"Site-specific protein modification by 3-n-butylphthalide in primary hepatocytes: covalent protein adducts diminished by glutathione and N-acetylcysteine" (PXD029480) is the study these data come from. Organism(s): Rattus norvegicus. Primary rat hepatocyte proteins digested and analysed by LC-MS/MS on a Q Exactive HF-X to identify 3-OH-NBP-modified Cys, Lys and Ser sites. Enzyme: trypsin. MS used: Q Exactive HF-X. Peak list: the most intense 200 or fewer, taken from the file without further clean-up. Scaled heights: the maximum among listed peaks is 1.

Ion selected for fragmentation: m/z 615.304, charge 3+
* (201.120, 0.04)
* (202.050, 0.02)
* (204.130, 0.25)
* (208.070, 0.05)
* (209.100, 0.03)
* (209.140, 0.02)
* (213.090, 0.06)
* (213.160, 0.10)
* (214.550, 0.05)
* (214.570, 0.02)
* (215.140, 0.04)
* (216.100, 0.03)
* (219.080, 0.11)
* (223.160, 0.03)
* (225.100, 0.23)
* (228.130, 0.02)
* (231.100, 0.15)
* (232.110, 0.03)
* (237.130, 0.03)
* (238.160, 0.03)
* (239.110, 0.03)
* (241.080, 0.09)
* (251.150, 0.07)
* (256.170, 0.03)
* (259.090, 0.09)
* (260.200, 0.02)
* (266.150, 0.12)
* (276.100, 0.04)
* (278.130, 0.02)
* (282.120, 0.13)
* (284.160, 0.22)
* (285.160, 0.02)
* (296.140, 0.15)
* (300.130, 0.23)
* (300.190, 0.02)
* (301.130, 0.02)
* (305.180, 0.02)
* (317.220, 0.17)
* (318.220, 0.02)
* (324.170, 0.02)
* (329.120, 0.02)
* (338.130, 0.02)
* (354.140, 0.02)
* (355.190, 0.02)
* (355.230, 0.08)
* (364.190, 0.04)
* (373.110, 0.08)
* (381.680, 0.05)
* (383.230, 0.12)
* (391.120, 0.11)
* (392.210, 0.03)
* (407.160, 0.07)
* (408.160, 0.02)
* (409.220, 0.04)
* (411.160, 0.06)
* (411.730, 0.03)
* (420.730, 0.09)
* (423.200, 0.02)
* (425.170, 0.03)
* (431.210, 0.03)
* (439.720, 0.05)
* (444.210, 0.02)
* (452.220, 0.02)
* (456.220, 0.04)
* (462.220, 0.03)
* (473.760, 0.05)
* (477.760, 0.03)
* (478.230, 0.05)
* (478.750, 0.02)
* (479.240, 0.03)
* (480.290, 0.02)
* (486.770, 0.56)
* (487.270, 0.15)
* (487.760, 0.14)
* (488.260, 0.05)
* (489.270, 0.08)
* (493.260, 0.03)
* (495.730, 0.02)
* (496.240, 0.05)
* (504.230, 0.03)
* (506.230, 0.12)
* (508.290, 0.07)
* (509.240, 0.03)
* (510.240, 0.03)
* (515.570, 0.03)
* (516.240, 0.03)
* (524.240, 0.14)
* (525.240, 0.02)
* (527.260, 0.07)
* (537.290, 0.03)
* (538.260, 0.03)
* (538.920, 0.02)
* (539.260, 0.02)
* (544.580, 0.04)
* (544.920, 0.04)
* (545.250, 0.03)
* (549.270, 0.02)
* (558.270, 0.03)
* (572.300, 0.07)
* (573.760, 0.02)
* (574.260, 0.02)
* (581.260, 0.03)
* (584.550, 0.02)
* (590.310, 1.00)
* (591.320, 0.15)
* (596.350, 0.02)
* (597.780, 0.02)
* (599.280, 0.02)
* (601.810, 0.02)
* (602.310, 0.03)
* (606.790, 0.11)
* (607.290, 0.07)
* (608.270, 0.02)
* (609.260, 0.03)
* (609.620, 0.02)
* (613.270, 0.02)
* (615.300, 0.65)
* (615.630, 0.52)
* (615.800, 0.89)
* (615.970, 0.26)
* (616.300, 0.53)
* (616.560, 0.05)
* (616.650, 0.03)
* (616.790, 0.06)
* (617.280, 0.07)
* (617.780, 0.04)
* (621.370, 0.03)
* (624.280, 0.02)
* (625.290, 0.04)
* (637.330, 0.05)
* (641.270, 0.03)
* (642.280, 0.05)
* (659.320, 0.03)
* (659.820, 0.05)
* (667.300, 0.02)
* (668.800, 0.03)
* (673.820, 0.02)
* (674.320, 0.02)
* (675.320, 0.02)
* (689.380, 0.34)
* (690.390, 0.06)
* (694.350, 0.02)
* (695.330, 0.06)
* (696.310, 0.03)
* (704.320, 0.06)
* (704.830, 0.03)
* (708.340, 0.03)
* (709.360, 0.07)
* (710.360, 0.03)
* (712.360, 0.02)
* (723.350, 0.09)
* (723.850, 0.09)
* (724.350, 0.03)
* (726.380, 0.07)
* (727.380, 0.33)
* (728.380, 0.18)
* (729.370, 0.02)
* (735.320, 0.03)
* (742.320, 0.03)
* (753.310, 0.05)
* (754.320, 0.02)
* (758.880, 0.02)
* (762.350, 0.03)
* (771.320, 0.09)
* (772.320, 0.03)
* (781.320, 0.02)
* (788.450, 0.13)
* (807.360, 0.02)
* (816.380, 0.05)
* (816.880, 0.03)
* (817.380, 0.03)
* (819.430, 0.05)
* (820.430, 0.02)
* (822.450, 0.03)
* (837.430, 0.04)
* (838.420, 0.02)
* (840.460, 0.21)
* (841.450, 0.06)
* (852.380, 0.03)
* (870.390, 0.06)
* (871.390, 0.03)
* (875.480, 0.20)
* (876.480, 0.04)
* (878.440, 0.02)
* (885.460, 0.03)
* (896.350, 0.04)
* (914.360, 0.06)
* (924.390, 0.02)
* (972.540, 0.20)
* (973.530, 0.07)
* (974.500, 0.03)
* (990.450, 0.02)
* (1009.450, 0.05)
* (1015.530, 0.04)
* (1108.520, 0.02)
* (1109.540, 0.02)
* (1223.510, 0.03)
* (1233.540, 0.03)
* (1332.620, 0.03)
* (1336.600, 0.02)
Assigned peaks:
| m/z | ion |
|---|---|
| 213.160 | b2 |
| 282.120 | y3-H2O |
| 300.130 | y3 |
| 300.190 | b3 |
| 301.130 | y3 M+1 |
| 456.220 | y5 |
| 478.750 | b9-H2O++ |
| 480.290 | a5 |
| 487.760 | b9++ |
| 488.260 | b9++ M+1 |
| 504.230 | y10++ |
| 508.290 | b5 |
| 509.240 | y6-H2O |
| 515.570 | y15+++ |
| 527.260 | y6 |
| 537.290 | b10++ |
| 544.580 | y16+++ |
| 601.810 | b11++ |
| 602.310 | b11++ M+1 |
| 609.620 | prec-NH3+++ |
| 615.300 | prec+++ |
| 615.630 | prec+++ M+1 |
| 615.970 | prec+++ M+2 |
| 616.300 | prec+++ M+3 |
| 621.370 | b6 |
| 624.280 | y7-H2O |
| 642.280 | y7 |
| 659.320 | b12++ |
| 659.820 | b12++ M+1 |
| 668.800 | y13++ |
| 695.330 | y14-H2O++ |
| 704.320 | y14++ |
| 723.350 | b14++ |
| 723.850 | b14++ M+1 |
| 724.350 | b14++ M+2 |
| 753.310 | y8-H2O |
| 754.320 | y8-H2O M+1 |
| 771.320 | y8 |
| 772.320 | y8 M+1 |
| 807.360 | y16-H2O++ |
| 816.380 | y16++ |
| 816.880 | y16++ M+1 |
| 817.380 | y16++ M+2 |
| 819.430 | b8-H2O |
| 820.430 | b8-H2O M+1 |
| 837.430 | b8 |
| 852.380 | y9-H2O |
| 870.390 | y9 |
| 871.390 | y9 M+1 |
| 974.500 | b9 |
| 1223.510 | y12 |
| 1336.600 | y13 |
Proposed peptide: VISHAISEHVEDAGVHSG (firm)
PTMs: none; Molecular formula: C78H122N24O28; Calculated monoisotopic mass: 1842.8860 Da; Bonds covered: 13 of 17; Protein match: Carbamoyl-phosphate synthase [ammonia], mitochondrial (Cps1, P07756); Position in protein: 1187-1204; Measured neutral mass: 1842.890 Da; Specificity: one end was not made by the enzyme; Order not fixed by the main ion series: V1-I2, S7-E8, H16-G18